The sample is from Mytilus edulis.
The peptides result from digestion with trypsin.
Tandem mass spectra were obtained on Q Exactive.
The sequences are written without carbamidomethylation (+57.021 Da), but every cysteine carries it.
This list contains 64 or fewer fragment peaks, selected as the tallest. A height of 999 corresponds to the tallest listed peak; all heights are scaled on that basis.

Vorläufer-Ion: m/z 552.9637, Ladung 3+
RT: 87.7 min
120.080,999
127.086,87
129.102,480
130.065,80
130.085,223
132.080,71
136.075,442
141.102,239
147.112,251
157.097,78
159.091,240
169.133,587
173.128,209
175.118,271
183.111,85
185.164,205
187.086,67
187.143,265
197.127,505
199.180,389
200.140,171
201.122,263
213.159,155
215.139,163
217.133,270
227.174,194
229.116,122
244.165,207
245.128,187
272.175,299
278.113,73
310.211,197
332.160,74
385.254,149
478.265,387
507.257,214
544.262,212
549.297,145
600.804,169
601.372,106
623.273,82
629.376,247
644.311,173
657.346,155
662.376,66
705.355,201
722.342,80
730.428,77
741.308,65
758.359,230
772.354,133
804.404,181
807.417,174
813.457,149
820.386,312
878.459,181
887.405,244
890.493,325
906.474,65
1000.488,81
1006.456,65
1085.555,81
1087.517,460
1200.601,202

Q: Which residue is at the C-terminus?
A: That is lysine (K).

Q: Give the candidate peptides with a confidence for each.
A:
* FPVILSIENHCSIK | near certain

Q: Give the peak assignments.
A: 120.080 -> immonium F; 129.102 -> y1-H2O; 1087.517 -> y9; 217.133 -> a2; 147.112 -> y1; 887.405 -> y7; 758.359 -> y6; 130.085 -> y1-NH3; 507.257 -> y4; 544.262 -> y9++; 1200.601 -> y10; 310.211 -> int(PVI); 245.128 -> b2; 644.311 -> y5; 600.804 -> y10++; 657.346 -> y11++; 1000.488 -> y8

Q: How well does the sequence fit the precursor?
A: m/z calculated: 552.9641. Resulting error: -0.7 ppm.

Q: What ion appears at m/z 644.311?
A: m/z: 644.311 | Ion: y5 | Description: the last 5 residues (HCSIK), charge 1+